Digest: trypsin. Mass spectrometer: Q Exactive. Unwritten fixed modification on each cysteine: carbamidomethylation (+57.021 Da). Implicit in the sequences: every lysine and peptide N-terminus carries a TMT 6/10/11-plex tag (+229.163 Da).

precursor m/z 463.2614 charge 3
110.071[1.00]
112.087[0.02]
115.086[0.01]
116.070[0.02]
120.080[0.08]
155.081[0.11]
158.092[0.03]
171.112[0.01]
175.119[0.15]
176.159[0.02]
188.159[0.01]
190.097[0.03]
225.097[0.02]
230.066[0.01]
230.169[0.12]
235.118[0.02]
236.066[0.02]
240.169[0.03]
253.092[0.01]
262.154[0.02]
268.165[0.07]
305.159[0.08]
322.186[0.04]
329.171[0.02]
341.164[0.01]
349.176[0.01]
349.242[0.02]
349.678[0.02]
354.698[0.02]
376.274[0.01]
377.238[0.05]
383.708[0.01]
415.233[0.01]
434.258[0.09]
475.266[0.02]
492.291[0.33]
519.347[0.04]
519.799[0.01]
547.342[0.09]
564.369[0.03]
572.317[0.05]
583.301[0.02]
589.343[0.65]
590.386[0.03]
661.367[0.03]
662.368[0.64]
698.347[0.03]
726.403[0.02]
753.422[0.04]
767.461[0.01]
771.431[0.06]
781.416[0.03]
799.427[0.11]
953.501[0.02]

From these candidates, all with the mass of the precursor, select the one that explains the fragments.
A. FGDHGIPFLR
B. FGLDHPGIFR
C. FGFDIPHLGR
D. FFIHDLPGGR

B = FGLDHPGIFR. The b and y ion matches total 4 for A, 11 for B, 3 for C and 2 for D.

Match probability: 99%
Fragment matches: 175.119 (y1+ +R) | 322.186 (y2+ +F) | 492.291 (y4+ +GI) | 589.343 (y5+ +P) | 726.403 (y6+ +H) | 377.238 (b1+ +F) | 434.258 (b2+ +G) | 547.342 (b3+ +L) | 662.368 (b4+ +D) | 799.427 (b5+ +H) | 953.501 (b7+ +PG) | 158.092 (y1-NH3+) | 305.159 (y2-NH3+) | 475.266 (y4-NH3+) | 572.317 (y5-NH3+) | 781.416 (b5-H2O+) | 349.242 (a1+) | 519.347 (a3+) | 771.431 (a5+) | 155.081 (int. PG) | 171.112 (int. GL) | 225.097 (int. DH-CO) | 235.118 (int. HP) | 253.092 (int. DH) | 268.165 (int. PGI) | 415.233 (int. PGIF) | 110.071 (H immonium) | 112.087 (R-NH3 immonium) | 120.080 (F immonium) | 230.169 (whole tag)